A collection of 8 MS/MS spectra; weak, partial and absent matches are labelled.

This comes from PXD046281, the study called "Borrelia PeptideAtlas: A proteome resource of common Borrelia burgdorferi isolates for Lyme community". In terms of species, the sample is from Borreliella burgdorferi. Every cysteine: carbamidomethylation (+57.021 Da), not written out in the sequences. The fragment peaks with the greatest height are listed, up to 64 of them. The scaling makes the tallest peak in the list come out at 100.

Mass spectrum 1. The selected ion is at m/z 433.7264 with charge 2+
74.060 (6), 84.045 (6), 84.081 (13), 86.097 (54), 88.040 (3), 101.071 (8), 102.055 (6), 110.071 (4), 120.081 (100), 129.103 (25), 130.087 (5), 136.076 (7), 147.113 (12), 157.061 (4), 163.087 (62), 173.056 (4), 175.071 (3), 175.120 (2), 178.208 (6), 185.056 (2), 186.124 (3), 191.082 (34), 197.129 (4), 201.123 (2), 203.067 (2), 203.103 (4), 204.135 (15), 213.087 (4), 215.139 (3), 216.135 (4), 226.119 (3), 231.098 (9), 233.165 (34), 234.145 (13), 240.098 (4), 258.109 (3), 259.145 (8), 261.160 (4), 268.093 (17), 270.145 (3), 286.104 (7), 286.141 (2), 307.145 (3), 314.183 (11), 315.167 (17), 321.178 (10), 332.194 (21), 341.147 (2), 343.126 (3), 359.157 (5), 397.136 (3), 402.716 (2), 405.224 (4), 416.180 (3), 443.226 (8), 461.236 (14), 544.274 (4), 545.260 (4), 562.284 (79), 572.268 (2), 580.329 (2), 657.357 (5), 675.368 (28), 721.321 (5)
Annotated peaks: y1 +K at 147.113 | y2 +G at 204.135 | y3 +Q at 332.194 | y4 +E at 461.236 | y5 +T at 562.284 | y6 +I at 675.368 | y1-H2O at 129.103 | y1-NH3 at 130.087 | y2-H2O at 186.124 | y3-H2O at 314.183 | y3-NH3 at 315.167 | y4-H2O at 443.226 | y5-H2O at 544.274 | y5-NH3 at 545.260 | y6-H2O at 657.357 | internal-IT-H2O at 197.129 | internal-TE-CO at 203.103 | internal-TE-H2O at 213.087 | internal-IT at 215.139 | internal-TE at 231.098 | internal-EQ-H2O at 240.098 | internal-EQ at 258.109 | internal-TEQ-H2O at 341.147 | internal-TEQ at 359.157 | internal-TEQG at 416.180 | immonium T at 74.060 | immonium E-H2O at 84.045 | immonium K-NH3 at 84.081 | immonium L/I at 86.097 | immonium Q at 101.071 | immonium E at 102.055 | immonium F at 120.081
Top hit: [Acetyl]-FITEQGK at M+2, probability 90%
Monoisotopic mass: 863.4389 Da; Observed mass: 865.438 Da (M+2 peak)

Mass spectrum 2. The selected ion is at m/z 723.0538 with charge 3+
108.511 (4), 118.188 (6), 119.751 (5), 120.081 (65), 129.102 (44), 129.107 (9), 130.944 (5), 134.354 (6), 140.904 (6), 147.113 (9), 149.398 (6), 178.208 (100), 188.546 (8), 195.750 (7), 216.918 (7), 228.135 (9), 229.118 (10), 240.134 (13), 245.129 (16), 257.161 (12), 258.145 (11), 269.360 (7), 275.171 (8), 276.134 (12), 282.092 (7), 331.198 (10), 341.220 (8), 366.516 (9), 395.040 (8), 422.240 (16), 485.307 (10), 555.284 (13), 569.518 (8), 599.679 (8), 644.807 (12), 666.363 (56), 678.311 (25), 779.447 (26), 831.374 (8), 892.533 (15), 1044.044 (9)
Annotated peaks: none
Top hit: unassigned
Observed mass: 2166.140 Da

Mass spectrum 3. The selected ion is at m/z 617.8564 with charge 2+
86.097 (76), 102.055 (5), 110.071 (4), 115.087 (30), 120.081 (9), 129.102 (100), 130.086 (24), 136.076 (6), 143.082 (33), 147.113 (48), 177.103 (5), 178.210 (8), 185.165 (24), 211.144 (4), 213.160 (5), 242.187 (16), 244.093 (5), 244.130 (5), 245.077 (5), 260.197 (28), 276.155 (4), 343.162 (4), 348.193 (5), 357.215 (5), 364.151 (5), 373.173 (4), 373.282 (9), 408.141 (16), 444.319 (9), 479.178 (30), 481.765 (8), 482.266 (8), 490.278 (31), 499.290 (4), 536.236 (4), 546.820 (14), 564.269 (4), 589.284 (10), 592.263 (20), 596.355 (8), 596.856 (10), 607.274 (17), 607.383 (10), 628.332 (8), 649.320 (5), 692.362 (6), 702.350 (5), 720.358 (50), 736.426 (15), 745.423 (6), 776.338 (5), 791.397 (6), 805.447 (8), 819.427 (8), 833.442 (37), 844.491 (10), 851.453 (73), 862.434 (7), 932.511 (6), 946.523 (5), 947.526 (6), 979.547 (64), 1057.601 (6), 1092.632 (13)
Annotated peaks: y1 +K at 147.113 | y2 +I at 260.197 | y3 +L at 373.282 | y4 +A at 444.319 | y5 +Y at 607.383 | y6 +E at 736.426 | y7 +D at 851.453 | y8 +K at 979.547 | y8 2+ at 490.278 | y9 +L at 1092.632 | y9 2+ at 546.820 | y1-H2O at 129.102 | y1-NH3 at 130.086 | y2-H2O at 242.187 | y7-H2O at 833.442 | y8-NH3 2+ at 481.765 | internal-KD at 244.130 | internal-DE at 245.077 | internal-YAL at 348.193 | internal-LKD at 357.215 | internal-EYA at 364.151 | internal-KDE at 373.173 | internal-DEY at 408.141 | internal-DEYA at 479.178 | internal-KDEY at 536.236 | immonium L/I at 86.097 | immonium E at 102.055 | immonium Y at 136.076 | y8-NH3 2+ M+1 at 482.266
Top hit: [Acetyl]-VLKDEYALIK at M+1, probability 99%
Monoisotopic mass: 1232.7016 Da; Observed mass: 1233.698 Da (M+1 peak)

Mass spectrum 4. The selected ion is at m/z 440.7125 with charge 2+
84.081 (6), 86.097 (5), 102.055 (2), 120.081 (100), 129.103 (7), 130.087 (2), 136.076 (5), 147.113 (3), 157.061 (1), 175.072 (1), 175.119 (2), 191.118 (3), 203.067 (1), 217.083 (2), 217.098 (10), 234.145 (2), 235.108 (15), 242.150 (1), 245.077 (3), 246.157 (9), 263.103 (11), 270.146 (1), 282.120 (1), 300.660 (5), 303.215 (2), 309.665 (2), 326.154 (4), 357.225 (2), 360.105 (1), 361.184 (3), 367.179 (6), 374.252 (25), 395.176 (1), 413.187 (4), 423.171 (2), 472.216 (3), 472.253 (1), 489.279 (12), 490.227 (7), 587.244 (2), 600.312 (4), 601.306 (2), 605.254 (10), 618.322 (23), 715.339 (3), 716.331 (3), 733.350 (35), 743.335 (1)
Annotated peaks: y1 +K at 147.113 | y2 +R at 303.215 | y3 +A at 374.252 | y4 +D at 489.279 | y5 +E at 618.322 | y5 2+ at 309.665 | y6 +N[Deamidated] at 733.350 | y6 2+ at 367.179 | b2 +FN[Deamidated] at 263.103 | y1-H2O at 129.103 | y1-NH3 at 130.087 | y3-NH3 at 357.225 | y4-NH3 at 472.253 | y5-H2O at 600.312 | y5-H2O 2+ at 300.660 | y6-H2O at 715.339 | a2 at 235.108 | internal-N[Deamidated]E-CO at 217.083 | internal-N[Deamidated]E at 245.077 | internal-N[Deamidated]ED at 360.105 | internal-EDAR at 472.216 | immonium K-NH3 at 84.081 | immonium E at 102.055 | immonium F at 120.081 | y5-H2O M+1 at 601.306 | y6-H2O M+1 at 716.331
Top hit: FN[Deamidated]EDARK, probability 99%
Monoisotopic mass: 879.4086 Da; Error: +2.0 ppm; Observed mass: 879.410 Da

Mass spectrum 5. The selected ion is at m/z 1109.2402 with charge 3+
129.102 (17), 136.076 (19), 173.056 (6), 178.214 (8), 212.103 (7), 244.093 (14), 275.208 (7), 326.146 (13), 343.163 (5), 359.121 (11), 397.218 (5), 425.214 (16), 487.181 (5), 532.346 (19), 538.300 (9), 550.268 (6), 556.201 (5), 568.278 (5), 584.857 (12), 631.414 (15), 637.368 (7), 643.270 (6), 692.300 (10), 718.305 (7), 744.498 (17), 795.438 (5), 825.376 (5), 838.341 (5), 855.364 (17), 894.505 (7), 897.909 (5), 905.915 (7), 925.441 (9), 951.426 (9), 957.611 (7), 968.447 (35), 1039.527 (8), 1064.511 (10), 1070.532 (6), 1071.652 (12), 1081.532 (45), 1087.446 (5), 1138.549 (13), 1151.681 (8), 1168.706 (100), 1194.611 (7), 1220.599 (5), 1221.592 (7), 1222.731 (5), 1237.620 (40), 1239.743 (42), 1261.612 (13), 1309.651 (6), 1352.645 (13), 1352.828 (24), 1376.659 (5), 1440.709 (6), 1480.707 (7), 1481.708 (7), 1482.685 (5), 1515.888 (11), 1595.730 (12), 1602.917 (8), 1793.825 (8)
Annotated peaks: none
Top hit: not identified
Observed mass: 3324.699 Da

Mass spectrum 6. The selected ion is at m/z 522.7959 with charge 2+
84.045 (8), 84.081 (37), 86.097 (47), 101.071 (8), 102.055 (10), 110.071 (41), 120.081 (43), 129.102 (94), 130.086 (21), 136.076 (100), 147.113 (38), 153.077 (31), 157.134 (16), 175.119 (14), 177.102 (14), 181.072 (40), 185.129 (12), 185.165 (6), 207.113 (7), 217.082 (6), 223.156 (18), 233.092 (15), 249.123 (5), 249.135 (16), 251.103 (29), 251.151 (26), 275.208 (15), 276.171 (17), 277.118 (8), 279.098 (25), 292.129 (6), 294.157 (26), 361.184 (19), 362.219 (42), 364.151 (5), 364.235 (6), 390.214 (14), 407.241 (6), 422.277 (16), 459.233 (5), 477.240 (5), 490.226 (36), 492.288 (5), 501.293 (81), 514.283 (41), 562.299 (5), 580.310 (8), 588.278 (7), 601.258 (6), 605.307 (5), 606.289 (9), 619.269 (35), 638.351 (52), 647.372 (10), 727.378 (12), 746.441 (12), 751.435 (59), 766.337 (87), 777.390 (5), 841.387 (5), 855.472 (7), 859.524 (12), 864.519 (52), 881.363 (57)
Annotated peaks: y1 +K at 147.113 | y2 +K at 275.208 | y3 +F at 422.277 | y5 +SE at 638.351 | y6 +I at 751.435 | y7 +L at 864.519 | y1-H2O at 129.102 | y1-NH3 at 130.086 | internal-SEF at 364.151 | internal-ISEF at 477.240 | immonium E-H2O at 84.045 | immonium K-NH3 at 84.081 | immonium L/I at 86.097 | immonium E at 102.055 | immonium H at 110.071 | immonium F at 120.081
Top hit: [Acetyl]-HLISEFKK at M+1, probability 90%
Monoisotopic mass: 1042.5811 Da; Observed mass: 1043.577 Da (M+1 peak)

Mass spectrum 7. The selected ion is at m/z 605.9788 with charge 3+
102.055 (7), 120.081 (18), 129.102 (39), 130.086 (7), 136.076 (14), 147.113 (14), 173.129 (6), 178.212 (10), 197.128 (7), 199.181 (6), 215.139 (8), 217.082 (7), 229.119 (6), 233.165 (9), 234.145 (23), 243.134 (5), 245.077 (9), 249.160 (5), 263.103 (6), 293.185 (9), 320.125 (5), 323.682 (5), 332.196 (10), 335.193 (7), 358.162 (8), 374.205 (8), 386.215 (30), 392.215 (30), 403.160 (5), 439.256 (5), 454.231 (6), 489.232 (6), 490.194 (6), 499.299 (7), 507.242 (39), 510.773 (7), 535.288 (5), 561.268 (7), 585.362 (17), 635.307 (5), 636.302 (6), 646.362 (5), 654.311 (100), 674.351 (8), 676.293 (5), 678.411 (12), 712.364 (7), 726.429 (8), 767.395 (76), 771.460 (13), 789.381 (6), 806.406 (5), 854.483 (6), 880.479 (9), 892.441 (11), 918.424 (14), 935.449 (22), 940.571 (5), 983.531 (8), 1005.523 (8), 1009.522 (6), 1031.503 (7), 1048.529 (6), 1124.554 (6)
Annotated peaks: none
Top hit: no reliable match
Observed mass: 1814.915 Da

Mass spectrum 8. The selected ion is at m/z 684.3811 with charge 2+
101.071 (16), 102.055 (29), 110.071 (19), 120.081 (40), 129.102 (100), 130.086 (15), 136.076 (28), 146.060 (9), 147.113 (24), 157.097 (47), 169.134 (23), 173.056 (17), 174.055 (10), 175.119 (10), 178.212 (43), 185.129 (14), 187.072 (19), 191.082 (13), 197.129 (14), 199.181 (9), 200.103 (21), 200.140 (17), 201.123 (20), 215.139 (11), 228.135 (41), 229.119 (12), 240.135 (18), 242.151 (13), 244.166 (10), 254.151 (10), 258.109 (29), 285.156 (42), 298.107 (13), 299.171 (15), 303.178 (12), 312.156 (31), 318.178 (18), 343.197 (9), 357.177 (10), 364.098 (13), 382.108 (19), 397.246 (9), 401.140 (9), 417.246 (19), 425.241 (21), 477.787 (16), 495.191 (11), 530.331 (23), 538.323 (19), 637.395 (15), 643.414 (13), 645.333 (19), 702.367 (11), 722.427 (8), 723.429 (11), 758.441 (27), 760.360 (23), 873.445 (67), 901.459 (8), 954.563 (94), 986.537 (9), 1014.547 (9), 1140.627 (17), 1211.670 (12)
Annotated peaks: y1 +K at 147.113 | y3 +NG at 318.178 | y4 +V at 417.246 | y5 +L at 530.331 | y6 +I at 643.414 | y7 +D at 758.441 | y9 +PV at 954.563 | y9 2+ at 477.787 | y11 +GE at 1140.627 | y12 +A at 1211.670 | y1-H2O at 129.102 | y1-NH3 at 130.086 | internal-AGE at 258.109 | internal-PVD at 312.156 | internal-PVDI at 425.241 | internal-PVDIL at 538.323 | internal-PVDILV at 637.395 | immonium E at 102.055
Top hit: [Acetyl]-LAGEPVDILVNGK at M+1, probability 99%
Monoisotopic mass: 1365.7504 Da; Observed mass: 1366.748 Da (M+1 peak)